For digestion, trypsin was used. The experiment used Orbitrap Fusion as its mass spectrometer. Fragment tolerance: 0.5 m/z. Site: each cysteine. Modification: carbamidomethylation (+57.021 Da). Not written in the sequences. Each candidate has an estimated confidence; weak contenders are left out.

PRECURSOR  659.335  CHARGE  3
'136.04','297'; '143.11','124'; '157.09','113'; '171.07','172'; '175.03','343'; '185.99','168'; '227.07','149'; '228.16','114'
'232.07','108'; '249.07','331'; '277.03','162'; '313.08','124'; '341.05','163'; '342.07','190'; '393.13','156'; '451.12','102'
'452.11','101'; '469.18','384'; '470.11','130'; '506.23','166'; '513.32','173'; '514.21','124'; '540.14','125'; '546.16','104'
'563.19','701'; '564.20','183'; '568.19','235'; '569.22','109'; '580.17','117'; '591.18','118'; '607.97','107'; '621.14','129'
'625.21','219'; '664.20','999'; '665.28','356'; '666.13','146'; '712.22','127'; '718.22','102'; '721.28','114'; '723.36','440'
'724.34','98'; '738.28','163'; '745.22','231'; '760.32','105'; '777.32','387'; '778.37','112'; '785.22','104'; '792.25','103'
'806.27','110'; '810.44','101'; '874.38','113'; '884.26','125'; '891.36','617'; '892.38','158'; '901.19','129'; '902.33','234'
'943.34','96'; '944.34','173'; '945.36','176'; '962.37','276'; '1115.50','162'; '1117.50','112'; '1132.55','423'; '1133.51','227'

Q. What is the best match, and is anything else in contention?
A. FEPENQVGLANLTGTVMR
Certainty: 0.99

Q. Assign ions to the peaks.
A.
175.03 → y1
249.07 → a2
277.03 → b2
506.23 → y4
546.16 → y5-NH3
563.19 → y5
564.20 → y5 iso1
591.18 → b11-H2O²⁺
664.20 → y6
665.28 → y6 iso1
745.22 → b6
760.32 → y7-NH3
777.32 → y7
778.37 → y7 iso1
874.38 → y8-NH3
884.26 → b8-NH3
891.36 → y8
892.38 → y8 iso1
901.19 → b8 or b17²⁺
945.36 → y9-NH3
962.37 → y9
1115.50 → y11-NH3
1132.55 → y11
1133.51 → y11 iso1

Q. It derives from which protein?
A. Peptidase M16-like (Tery_2774, Q110W7), residues 92 to 109.

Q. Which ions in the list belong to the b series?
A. b2 and b6.

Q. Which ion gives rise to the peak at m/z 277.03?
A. The peak at m/z 277.03 is assigned to b2, which represents the first 2 residues (FE), charge 1+.